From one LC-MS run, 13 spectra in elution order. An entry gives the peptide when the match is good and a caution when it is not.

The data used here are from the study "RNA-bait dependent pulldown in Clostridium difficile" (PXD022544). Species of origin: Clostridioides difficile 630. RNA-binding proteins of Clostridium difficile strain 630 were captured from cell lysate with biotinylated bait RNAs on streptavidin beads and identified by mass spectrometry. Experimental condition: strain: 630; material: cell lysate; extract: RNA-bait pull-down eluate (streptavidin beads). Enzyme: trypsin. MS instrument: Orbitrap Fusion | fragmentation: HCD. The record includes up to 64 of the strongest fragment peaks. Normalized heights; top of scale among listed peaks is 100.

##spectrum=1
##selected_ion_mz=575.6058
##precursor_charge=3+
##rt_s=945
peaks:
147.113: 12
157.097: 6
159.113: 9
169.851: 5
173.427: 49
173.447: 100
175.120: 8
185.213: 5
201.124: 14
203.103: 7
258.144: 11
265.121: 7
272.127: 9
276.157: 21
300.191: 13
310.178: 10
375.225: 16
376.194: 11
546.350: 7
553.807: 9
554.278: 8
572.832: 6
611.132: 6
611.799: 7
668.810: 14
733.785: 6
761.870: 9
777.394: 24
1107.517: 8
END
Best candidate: TTSVNDSN(+0.98)KSSNISNR
Reliability: 0.80
Identified fragments:
* 175.12 = y1
* 203.10 = b2
* 272.13 = b3-H2O
* 376.19 = y3
* 554.28 = y10++
* 611.80 = y11++
* 668.81 = y12++
* 761.87 = y14++
* 777.39 = y7
* 1107.52 = y10

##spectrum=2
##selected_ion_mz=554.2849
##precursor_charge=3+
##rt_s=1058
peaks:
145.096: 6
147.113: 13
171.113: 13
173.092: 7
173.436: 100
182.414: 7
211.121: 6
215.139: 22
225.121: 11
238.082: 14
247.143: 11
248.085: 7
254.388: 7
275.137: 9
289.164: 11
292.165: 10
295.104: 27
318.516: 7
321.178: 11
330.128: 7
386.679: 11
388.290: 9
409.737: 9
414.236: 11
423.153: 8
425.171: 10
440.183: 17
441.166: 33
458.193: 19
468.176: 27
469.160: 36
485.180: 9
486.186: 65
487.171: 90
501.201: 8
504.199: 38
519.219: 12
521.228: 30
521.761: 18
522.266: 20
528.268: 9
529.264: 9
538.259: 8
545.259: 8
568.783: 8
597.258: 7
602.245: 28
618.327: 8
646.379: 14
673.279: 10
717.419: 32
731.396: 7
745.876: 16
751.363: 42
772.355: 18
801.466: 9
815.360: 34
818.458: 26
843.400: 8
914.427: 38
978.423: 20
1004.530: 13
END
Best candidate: AVKDN(+0.98)QDATAEELKK
Reliability: 0.95
Identified fragments:
* 147.11 = y1
* 171.11 = b2
* 386.68 = b7++
* 388.29 = y3
* 409.74 = y7++
* 414.24 = b4
* 529.26 = b5
* 646.38 = y5
* 717.42 = y6
* 745.88 = y13++
* 772.36 = b7
* 818.46 = y7
* 843.40 = b8
* 1004.53 = y9

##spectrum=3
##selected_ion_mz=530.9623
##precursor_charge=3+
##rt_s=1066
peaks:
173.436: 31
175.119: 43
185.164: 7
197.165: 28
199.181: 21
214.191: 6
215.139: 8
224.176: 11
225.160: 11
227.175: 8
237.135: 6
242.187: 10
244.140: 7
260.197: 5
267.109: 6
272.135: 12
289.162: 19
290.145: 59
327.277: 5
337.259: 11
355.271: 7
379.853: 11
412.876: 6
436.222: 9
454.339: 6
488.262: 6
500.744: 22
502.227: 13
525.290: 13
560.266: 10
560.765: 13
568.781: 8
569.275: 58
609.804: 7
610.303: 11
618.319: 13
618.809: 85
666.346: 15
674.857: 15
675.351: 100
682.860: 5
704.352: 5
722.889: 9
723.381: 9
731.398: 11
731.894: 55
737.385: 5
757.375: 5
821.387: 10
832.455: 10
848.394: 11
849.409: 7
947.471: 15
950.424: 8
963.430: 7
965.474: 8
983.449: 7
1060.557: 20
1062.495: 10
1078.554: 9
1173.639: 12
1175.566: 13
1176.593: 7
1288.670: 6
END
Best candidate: KLIVHENVRPDN(+0.98)R
Reliability: 0.98
Identified fragments:
* 175.12 = y1
* 199.18 = LI-CO internal
* 214.19 = a2
* 224.18 = b2-H2O
* 225.16 = b2-NH3
* 227.18 = LI internal
* 237.14 = VH internal
* 242.19 = b2
* 267.11 = HE internal
* 272.14 = y2-H2O
* 290.15 = y2
* 327.28 = a3
* 337.26 = b3-H2O
* 355.27 = b3
* 412.88 = y10+++
* 436.22 = y7++
* 454.34 = b4
* 488.26 = y12+++
* 500.74 = y8++
* 502.23 = y4
* 525.29 = precursor-NH3+++
* 560.27 = y9-H2O++
* 560.77 = y9-NH3++
* 569.28 = y9++
* 609.80 = y10-H2O++
* 618.81 = y10++
* 666.35 = y11-H2O++
* 675.35 = y11++
* 722.89 = y12-H2O++
* 723.38 = y12-NH3++
* 731.89 = y12++
* 983.45 = y8-NH3

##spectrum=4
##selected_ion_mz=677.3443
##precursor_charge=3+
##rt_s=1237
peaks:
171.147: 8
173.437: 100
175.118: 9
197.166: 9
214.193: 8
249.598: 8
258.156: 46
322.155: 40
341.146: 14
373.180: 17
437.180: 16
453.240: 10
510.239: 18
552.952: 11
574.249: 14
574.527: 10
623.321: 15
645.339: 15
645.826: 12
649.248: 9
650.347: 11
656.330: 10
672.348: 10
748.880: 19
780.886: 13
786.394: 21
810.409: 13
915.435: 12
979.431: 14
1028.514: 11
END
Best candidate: KINNPNEKLEYLHN(+0.98)M(+15.99)R
Reliability: 0.99
Identified fragments:
* 175.12 = y1
* 214.19 = a2
* 258.16 = y2-CH4SO
* 322.16 = y2
* 341.15 = PNE internal
* 373.18 = y3-CH4SO
* 437.18 = y3
* 453.24 = b4-NH3
* 510.24 = y4-CH4SO
* 574.25 = y4
* 623.32 = y5-CH4SO
* 672.35 = b11++
* 748.88 = y12-CH4SO++
* 780.89 = y12++
* 786.39 = y6-CH4SO
* 810.41 = b7
* 915.44 = y7-CH4SO
* 979.43 = y7
* 1028.51 = y8-CH4SO

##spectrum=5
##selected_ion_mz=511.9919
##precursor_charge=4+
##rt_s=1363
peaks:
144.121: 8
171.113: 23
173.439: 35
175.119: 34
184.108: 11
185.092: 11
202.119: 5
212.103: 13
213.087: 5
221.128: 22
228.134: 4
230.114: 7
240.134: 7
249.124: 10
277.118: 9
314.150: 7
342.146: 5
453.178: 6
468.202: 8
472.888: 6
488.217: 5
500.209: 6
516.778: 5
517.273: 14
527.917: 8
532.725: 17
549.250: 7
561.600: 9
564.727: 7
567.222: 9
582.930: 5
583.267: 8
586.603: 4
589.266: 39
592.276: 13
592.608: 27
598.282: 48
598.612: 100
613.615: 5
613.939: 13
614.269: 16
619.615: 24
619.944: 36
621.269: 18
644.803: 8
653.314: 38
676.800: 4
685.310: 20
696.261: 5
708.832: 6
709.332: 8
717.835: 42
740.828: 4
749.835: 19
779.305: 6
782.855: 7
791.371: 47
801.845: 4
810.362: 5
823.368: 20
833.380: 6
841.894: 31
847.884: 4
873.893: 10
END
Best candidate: AVQTFEKLERM(+15.99)ENM(+31.99)DR
Reliability: 0.90
Identified fragments:
* 171.11 = b2
* 175.12 = y1
* 453.18 = y3
* 468.20 = y7-CH4SO++
* 500.21 = y7++
* 532.73 = y8-CH4SO++
* 549.25 = y12+++
* 564.73 = y8++
* 567.22 = y4
* 582.93 = y13+++
* 583.27 = y13+++ iso1
* 589.27 = y9-CH4SO++
* 621.27 = y9++
* 653.31 = y10-CH4SO++
* 676.80 = y10-NH3++
* 685.31 = y10++
* 696.26 = y5
* 717.84 = y11-CH4SO++
* 740.83 = y11-H2O++
* 749.84 = y11++
* 791.37 = y12-CH4SO++
* 823.37 = y12++
* 841.89 = y13-CH4SO++
* 873.89 = y13++

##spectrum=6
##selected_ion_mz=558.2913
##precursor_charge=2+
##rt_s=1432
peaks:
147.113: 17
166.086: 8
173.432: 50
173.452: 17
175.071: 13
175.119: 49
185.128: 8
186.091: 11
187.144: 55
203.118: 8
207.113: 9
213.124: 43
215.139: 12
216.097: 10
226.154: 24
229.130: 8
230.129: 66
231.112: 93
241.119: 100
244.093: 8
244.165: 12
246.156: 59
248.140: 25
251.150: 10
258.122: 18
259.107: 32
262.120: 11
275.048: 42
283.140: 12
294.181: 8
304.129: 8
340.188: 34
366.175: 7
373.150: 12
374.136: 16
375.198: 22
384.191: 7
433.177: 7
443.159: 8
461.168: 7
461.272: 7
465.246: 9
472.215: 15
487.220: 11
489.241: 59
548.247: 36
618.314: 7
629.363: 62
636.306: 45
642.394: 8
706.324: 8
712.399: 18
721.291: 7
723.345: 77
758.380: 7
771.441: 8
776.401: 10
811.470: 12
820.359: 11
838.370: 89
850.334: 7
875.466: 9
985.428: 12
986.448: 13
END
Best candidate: (+26.02)-VDVM(+15.99)PANTVK
Reliability: 0.85
Identified fragments:
* 147.11 = y1
* 213.12 = a2
* 241.12 = b2
* 340.19 = b3
* 461.27 = y4
* 487.22 = b4
* 629.36 = y6
* 712.40 = y7-CH4SO
* 758.38 = y7-H2O
* 776.40 = y7
* 811.47 = y8-CH4SO
* 875.47 = y8

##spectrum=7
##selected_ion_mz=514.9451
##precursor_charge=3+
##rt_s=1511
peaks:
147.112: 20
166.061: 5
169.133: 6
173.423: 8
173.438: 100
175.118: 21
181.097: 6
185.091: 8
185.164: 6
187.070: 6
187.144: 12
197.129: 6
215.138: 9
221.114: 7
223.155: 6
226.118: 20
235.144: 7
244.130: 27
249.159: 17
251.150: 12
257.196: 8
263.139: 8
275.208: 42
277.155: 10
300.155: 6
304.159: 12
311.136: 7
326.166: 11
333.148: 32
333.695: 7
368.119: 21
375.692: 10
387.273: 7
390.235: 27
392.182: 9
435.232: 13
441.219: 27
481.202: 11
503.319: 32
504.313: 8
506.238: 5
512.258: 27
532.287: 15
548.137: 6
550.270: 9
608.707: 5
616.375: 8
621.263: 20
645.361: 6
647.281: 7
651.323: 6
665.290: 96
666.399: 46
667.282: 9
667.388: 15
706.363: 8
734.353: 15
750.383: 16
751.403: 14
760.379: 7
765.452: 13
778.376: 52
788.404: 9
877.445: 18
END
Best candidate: (+26.02)-TGIHDDIVYIDKK
Reliability: 0.85
Identified fragments:
* 147.11 = y1
* 185.09 = b2
* 257.20 = y2-H2O
* 275.21 = y2
* 333.15 = b6++
* 333.70 = y5++
* 368.12 = HDD internal
* 390.24 = y3
* 392.18 = YID internal
* 435.23 = b4
* 481.20 = IHDD internal
* 503.32 = y4
* 647.28 = b6-H2O
* 665.29 = b6
* 750.38 = a7
* 765.45 = y6
* 778.38 = b7
* 877.45 = b8

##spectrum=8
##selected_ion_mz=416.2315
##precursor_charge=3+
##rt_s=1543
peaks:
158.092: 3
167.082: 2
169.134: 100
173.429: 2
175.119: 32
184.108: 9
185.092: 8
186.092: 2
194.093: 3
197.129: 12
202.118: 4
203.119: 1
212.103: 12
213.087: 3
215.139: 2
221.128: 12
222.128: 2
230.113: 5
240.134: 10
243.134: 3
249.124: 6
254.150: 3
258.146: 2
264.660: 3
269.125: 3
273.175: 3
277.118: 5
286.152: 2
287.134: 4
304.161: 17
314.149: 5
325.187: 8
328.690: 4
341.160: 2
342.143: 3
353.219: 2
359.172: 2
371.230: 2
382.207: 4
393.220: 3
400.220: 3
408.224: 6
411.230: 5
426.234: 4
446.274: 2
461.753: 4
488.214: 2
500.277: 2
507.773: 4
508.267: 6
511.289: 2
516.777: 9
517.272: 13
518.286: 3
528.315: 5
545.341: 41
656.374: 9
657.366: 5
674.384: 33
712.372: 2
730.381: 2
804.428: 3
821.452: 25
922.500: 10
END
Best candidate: (+26.02)-AVQTFEKLER
Reliability: 0.90
Identified fragments:
* 158.09 = y1-NH3
* 169.13 = a2
* 175.12 = y1
* 197.13 = b2
* 202.12 = QT-CO internal
* 212.10 = QT-H2O internal
* 215.14 = LE-CO internal
* 221.13 = TF-CO internal
* 230.11 = QT internal
* 240.13 = EK-H2O internal
* 243.13 = LE internal
* 249.12 = TF internal
* 258.15 = EK internal
* 264.66 = y4-NH3++
* 273.18 = y4++
* 277.12 = FE internal
* 286.15 = y2-H2O
* 287.13 = y2-NH3
* 304.16 = y2
* 325.19 = b3
* 328.69 = y5-H2O++
* 353.22 = EKL-H2O internal
* 371.23 = EKL internal
* 400.22 = y3-NH3
* 408.22 = b4-H2O
* 411.23 = y6++
* 426.23 = b4
* 461.75 = y7++
* 516.78 = y8-H2O++
* 517.27 = y8-NH3++
* 528.32 = y4-NH3
* 545.34 = y4
* 656.37 = y5-H2O
* 674.38 = y5
* 804.43 = y6-NH3
* 821.45 = y6
* 922.50 = y7

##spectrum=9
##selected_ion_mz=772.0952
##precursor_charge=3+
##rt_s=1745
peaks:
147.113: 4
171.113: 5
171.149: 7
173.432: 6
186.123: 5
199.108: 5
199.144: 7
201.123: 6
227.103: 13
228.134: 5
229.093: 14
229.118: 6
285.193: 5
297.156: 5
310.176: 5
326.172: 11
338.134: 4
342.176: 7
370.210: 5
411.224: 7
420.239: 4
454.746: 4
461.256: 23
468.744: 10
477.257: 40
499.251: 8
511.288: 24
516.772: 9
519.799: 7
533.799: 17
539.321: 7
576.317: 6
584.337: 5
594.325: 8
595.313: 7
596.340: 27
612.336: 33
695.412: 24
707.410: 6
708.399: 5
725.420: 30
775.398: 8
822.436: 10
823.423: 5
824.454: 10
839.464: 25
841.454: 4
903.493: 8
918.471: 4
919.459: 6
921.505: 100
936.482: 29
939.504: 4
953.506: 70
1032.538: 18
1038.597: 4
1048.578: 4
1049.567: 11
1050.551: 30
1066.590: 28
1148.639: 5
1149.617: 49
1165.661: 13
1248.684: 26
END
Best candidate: (+42.01)-KAQELINNIVVEPEVGKTYK
Reliability: 0.90
Identified fragments:
* 147.11 = y1
* 171.11 = b1
* 171.15 = VV-CO internal
* 186.12 = GK internal
* 199.11 = EP-CO internal
* 199.14 = VV internal
* 201.12 = VE-CO internal
* 227.10 = EP internal
* 228.13 = IN internal
* 229.09 = NN internal
* 229.12 = VE internal
* 285.19 = VGK internal
* 310.18 = y2
* 326.17 = VEP internal
* 342.18 = INN internal
* 370.21 = b3
* 411.22 = y3
* 420.24 = b7++
* 461.26 = y8++
* 468.74 = b8-NH3++
* 477.26 = b8++
* 499.25 = b4
* 511.29 = PEVGK internal
* 516.77 = y9-H2O++
* 533.80 = b9++
* 539.32 = y4
* 584.34 = a5
* 594.33 = b5-H2O
* 595.31 = b5-NH3
* 596.34 = y5
* 612.34 = b5
* 695.41 = y6
* 707.41 = b6-H2O
* 708.40 = b6-NH3
* 725.42 = b6
* 822.44 = b7-NH3
* 824.45 = y7
* 839.46 = b7
* 903.49 = y8-H2O
* 921.51 = y8
* 936.48 = b8-NH3
* 953.51 = b8
* 1032.54 = y9-H2O
* 1038.60 = a9
* 1048.58 = b9-H2O
* 1049.57 = b9-NH3
* 1050.55 = y9
* 1066.59 = b9
* 1148.64 = b10-NH3
* 1149.62 = y10
* 1165.66 = b10
* 1248.68 = y11

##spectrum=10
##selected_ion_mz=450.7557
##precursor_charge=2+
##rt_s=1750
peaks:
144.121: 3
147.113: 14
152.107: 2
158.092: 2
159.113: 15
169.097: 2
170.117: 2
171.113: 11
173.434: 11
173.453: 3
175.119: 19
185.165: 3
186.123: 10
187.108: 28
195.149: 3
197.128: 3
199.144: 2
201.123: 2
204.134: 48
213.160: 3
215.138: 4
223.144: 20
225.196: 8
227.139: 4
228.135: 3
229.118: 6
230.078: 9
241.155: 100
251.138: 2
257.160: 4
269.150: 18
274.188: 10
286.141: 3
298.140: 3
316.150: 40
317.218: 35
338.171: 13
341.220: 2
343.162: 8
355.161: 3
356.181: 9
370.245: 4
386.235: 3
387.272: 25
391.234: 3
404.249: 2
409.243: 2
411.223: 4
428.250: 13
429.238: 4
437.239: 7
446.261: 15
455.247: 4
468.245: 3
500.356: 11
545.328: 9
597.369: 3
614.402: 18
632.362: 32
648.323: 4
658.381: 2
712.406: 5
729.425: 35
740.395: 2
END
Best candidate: (+26.02)-ELSVEIGK
Reliability: 0.80
Identified fragments:
* 147.11 = y1
* 171.11 = IG internal
* 186.12 = y2-H2O
* 187.11 = y2-NH3
* 201.12 = LS internal
* 204.13 = y2
* 229.12 = VE internal
* 241.16 = a2
* 251.14 = b2-H2O
* 269.15 = b2
* 298.14 = SVE-H2O internal
* 316.15 = SVE internal
* 317.22 = y3
* 338.17 = b3-H2O
* 356.18 = b3
* 428.25 = y4-H2O
* 429.24 = y4-NH3
* 437.24 = b4-H2O
* 446.26 = y4
* 455.25 = b4
* 545.33 = y5
* 632.36 = y6

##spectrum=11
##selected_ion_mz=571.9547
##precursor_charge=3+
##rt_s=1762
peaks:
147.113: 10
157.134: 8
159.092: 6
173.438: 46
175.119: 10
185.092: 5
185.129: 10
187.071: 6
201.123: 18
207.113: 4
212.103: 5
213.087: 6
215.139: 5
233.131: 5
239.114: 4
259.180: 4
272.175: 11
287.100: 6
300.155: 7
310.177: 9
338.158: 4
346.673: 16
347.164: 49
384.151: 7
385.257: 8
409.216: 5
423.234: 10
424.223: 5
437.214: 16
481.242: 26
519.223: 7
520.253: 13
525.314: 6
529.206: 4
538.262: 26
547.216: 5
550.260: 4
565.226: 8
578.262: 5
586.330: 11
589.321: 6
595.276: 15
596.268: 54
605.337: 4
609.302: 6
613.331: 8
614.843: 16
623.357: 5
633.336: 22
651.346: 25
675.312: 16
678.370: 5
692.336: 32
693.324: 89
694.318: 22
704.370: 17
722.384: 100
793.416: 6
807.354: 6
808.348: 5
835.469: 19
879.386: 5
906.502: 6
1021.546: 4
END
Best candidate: DIAHTLALADPN(+0.98)GNYK
Reliability: 0.95
Identified fragments:
* 147.11 = y1
* 157.13 = IA-CO internal
* 185.09 = DP-CO internal
* 185.13 = IA internal
* 187.07 = AD internal
* 201.12 = a2
* 213.09 = DP internal
* 215.14 = TL internal
* 239.11 = HT internal
* 287.10 = N(+0.98)GN internal
* 300.16 = b3
* 310.18 = y2
* 347.16 = y6++
* 384.15 = PN(+0.98)GN internal
* 423.23 = IAHT internal
* 424.22 = y3
* 437.21 = b4
* 481.24 = y4
* 520.25 = b5-H2O
* 538.26 = b5
* 547.22 = PN(+0.98)GNY internal
* 596.27 = y5
* 633.34 = b6-H2O
* 651.35 = b6
* 693.32 = y6
* 704.37 = b7-H2O
* 722.38 = b7
* 808.35 = y7
* 835.47 = b8
* 879.39 = y8
* 906.50 = b9

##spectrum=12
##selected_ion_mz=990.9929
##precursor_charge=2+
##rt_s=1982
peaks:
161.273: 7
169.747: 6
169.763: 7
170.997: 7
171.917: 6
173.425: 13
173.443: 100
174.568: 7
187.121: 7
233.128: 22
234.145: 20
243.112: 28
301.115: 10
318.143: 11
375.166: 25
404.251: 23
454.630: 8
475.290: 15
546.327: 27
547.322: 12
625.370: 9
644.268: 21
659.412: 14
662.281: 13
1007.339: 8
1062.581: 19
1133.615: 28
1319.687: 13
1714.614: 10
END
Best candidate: (+42.01)-AFGGADTWATSNTIAAGISK
Reliability: 0.85
Identified fragments:
* 233.13 = a2
* 234.15 = y2
* 243.11 = b2-H2O
* 301.12 = GGAD internal
* 318.14 = b3
* 375.17 = b4
* 404.25 = y4
* 475.29 = y5
* 546.33 = y6
* 644.27 = b7-H2O
* 659.41 = y7
* 662.28 = b7
* 1062.58 = y11
* 1133.62 = y12
* 1319.69 = y13

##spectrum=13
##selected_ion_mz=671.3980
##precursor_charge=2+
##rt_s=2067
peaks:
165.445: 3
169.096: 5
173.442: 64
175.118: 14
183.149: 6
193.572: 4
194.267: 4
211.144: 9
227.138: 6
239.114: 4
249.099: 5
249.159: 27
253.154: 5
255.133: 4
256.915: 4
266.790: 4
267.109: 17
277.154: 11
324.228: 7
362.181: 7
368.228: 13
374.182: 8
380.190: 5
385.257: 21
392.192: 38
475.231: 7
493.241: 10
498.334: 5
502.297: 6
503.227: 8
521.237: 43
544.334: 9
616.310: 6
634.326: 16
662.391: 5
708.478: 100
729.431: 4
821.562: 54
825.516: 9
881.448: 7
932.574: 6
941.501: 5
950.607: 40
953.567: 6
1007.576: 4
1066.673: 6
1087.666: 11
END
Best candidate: (+26.02)-IDHELPLIPLR
Reliability: 0.85
Identified fragments:
* 175.12 = y1
* 183.15 = LP-CO internal
* 211.14 = LP internal
* 227.14 = a2
* 239.11 = HE-CO internal
* 249.10 = HE-H2O internal
* 255.13 = b2
* 267.11 = HE internal
* 324.23 = LPL internal
* 368.23 = y3-NH3
* 374.18 = b3-H2O
* 385.26 = y3
* 392.19 = b3
* 493.24 = a4
* 498.33 = y4
* 503.23 = b4-H2O
* 521.24 = b4
* 544.33 = y9++
* 616.31 = b5-H2O
* 634.33 = b5
* 662.39 = precursor-H2O++
* 708.48 = y6
* 821.56 = y7
* 950.61 = y8
* 1087.67 = y9